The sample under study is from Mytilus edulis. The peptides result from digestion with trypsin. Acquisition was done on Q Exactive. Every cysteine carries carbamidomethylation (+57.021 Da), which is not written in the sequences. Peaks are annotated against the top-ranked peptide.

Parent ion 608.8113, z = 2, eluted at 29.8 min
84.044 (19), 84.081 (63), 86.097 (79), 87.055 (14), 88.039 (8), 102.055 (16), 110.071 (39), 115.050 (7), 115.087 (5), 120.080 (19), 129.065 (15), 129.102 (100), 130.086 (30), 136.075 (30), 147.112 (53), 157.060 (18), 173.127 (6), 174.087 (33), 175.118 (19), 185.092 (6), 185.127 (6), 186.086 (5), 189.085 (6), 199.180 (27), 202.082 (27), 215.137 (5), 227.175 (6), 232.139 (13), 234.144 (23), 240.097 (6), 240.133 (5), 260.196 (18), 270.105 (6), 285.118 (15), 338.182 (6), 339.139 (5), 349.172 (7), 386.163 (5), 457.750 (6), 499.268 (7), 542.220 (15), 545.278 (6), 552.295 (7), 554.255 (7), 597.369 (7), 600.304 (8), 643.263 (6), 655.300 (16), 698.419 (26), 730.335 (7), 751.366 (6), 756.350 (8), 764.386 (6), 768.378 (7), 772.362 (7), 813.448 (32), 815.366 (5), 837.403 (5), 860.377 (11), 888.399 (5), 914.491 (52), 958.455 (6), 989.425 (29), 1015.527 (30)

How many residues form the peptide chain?
11 residues long.

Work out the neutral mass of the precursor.
1215.608 Da, from (m/z − 1.00728) × 2.

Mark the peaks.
{"y1": 147.112, "y2": 260.196, "y5": 597.369, "y6": 698.419, "y7": 813.448, "y8": 914.491, "y8++": 457.750, "y9": 1015.527, "b2": 202.082, "y1-H2O": 129.102, "y1-NH3": 130.086, "y9-H2O++": 499.268, "b3-H2O": 285.118, "b4-H2O": 386.163, "a1": 87.055, "a2": 174.087, "prec-NH3++": 600.304, "int. ST": 189.085, "int. IL-CO": 199.180, "int. IL": 227.175, "int. SHI": 338.182, "K-NH3 immonium": 84.081, "L/I immonium": 86.097, "D immonium": 88.039, "H immonium": 110.071}

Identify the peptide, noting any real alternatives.
NSTTDTSHILK
Confidence in the match: 99%